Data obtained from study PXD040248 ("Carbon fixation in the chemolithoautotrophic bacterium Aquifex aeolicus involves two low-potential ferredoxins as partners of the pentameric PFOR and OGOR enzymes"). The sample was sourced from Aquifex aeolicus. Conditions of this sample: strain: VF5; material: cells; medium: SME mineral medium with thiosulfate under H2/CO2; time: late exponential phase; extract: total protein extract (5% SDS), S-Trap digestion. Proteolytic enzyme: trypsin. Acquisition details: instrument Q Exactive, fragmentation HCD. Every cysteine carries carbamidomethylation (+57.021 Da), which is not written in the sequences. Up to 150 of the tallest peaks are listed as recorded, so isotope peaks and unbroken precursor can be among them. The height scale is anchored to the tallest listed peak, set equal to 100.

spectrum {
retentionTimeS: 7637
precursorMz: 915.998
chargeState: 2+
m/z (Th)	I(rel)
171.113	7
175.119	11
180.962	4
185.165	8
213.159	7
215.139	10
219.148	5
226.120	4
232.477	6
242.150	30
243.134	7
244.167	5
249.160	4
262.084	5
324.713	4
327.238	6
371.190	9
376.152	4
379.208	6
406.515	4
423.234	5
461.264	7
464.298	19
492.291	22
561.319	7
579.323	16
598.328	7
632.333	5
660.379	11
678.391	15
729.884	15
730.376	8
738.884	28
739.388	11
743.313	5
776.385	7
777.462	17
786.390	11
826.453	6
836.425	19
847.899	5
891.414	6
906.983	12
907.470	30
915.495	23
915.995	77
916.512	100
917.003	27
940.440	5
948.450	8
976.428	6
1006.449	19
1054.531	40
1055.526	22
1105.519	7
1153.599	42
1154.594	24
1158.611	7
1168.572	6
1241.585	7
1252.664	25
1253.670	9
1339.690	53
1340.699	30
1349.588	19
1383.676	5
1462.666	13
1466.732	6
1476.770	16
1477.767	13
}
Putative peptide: IGAIHSVVFAGFSEGALR
Probability correct: 99%
Alternative assignments: none close
Modified residues: none; Formula: C84H131N23O23; Intensity explained: 62%; Bonds covered: 11 of 17; Protein match: Propionate--CoA ligase (acs, O67872); Location: 158-175; Precursor neutral mass: 1829.981 Da
Peak labels: 175.119 = y1+, 632.333 = y6+, 836.425 = y8+, 907.470 = y9+, 1054.531 = y10+, 1153.599 = y11+, 1252.664 = y12+, 1339.690 = y13+, 1476.770 = y14+, 738.884 = y14++, 171.113 = b2+, 242.150 = b3+, 492.291 = b5+, 579.323 = b6+, 678.391 = b7+, 777.462 = b8+, 729.884 = y14-H2O++, 730.376 = y14-NH3++, 561.319 = b6-H2O+, 660.379 = b7-H2O+, 464.298 = a5+, 906.983 = precursor-H2O++, 915.995 = precursor++, 371.190 = internal-EGAL, 379.208 = internal-GAIH, 423.234 = internal-HSVV, 739.388 = y14++ isotope, 1055.526 = y10+ isotope, 1154.594 = y11+ isotope, 1253.670 = y12+ isotope, 1340.699 = y13+ isotope, 1477.767 = y14+ isotope